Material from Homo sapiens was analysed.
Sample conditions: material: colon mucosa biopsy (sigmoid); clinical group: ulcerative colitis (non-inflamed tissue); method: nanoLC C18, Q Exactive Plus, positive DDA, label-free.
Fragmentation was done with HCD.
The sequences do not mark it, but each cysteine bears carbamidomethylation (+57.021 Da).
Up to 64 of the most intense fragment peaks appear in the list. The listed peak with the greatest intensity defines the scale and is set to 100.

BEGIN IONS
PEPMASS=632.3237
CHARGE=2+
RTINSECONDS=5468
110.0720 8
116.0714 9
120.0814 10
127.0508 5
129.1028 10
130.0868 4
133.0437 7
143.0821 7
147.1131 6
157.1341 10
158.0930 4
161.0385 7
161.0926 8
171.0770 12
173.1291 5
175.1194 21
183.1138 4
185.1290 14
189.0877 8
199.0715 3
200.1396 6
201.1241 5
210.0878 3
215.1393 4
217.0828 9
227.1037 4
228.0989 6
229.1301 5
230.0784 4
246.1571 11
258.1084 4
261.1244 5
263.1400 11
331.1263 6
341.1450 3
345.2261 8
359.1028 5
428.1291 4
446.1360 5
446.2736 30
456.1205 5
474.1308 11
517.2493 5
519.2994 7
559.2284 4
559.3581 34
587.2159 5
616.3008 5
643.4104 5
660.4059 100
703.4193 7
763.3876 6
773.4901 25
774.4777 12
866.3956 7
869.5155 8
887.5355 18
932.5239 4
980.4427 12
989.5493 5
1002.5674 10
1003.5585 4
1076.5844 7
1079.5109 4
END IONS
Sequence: CTDNLTLTVAR, very high
Modifications: only the fixed ones
Cleavages seen: 9 of 10
Protein's organism: Homo sapiens
Stretches of unproven order: C1-T2
Fragment annotation: {"a1": 133.0437, "y1-17": 158.0930, "int TV-28": 173.1291, "y1": 175.1194, "int TV-18": 183.1138, "int TD-28": 189.0877, "int TD-18": 199.0715, "int TV": 201.1241, "int LT": 215.1393, "int TD": 217.0828, "y2-17": 229.1301, "int DN": 230.0784, "y2": 246.1571, "int TDN": 331.1263, "y3": 345.2261, "b3-18": 359.1028, "y4": 446.2736, "b4-17": 474.1308, "y5": 559.3581, "b5-17": 587.2159, "y6": 660.4059, "y7": 773.4901, "y8-18": 869.5155, "y8": 887.5355, "y9": 1002.5674}